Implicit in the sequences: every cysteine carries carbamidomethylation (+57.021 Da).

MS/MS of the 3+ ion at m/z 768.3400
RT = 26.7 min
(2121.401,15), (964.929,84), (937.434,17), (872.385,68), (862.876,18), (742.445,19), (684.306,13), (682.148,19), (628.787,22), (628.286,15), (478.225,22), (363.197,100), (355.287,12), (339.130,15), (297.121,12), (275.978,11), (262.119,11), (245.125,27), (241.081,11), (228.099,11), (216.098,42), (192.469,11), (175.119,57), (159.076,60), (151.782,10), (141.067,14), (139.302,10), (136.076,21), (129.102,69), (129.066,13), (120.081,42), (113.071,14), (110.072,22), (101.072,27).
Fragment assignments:
175.119,y1 +R
363.197,y3 +TS
478.225,y4 +D
628.286,y10 2+
872.385,y14 2+
964.929,y16 2+ +GQ
159.076,b2 +TG
245.125,y2-NH3
141.067,b2-H2O
228.099,b3-H2O
101.072,imm Q
120.081,imm F
628.787,y10 2+ isotope
Candidate: TGSQ(deam)GQCTQVRVEFMDDTSR (confidence 75%); TGSQGQCTQVRVEFMDDTSR picked at isotope +1 (confidence 10%)
Deamidation and a 13C precursor both add about 1 Da.
Observed mass: 2301.998 Da

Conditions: The sample was sourced from Homo sapiens. The sample: material: breast tumor biopsy tissue; clinical group: breast adenocarcinoma. For digestion, trypsin was used. Fragmentation | HCD.